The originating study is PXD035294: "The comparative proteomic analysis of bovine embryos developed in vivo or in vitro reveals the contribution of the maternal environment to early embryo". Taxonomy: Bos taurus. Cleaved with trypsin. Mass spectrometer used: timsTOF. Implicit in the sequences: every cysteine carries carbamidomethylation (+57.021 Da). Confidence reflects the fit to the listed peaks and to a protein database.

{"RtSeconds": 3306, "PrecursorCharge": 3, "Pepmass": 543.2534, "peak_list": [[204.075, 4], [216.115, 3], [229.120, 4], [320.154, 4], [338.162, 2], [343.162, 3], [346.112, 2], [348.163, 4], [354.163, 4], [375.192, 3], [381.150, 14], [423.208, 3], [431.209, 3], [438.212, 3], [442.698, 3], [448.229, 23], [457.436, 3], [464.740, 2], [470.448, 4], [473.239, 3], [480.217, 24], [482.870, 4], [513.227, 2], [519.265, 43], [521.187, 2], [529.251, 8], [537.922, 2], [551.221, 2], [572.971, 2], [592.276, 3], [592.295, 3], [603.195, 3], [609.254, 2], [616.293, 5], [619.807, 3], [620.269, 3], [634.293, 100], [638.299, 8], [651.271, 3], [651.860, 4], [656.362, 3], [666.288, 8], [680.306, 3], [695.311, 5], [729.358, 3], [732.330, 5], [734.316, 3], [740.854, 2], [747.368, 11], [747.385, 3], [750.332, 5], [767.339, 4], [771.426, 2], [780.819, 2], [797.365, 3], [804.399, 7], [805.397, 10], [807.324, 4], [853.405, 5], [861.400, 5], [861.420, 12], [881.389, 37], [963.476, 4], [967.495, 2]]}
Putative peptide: DQHVWTGGLDACLR 0.99
Modified residues: only the fixed ones
Elemental formula: C69H106N22O22S
Error: -11.6 ppm
Explained intensity: 66%
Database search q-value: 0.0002
Protein match: Transducin-like enhancer protein 6 (TLE6, A0AAA9ST08)
Residues: 463-476
Species: Bos taurus
Neutral mass: 1626.738 Da
Explained peaks: 343.162 = int. GGLD; 381.150 = b3; 423.208 = int. HVW; 431.209 = y8^2; 448.229 = y3; 480.217 = b4; 519.265 = y4; 616.293 = y5-H2O; 634.293 = y5; 638.299 = a5; 666.288 = b5; 729.358 = y6-H2O; 747.385 = y6; 750.332 = b6-NH3; 767.339 = b6; 804.399 = y7; 807.324 = b7-NH3; 861.420 = y8; 881.389 = b8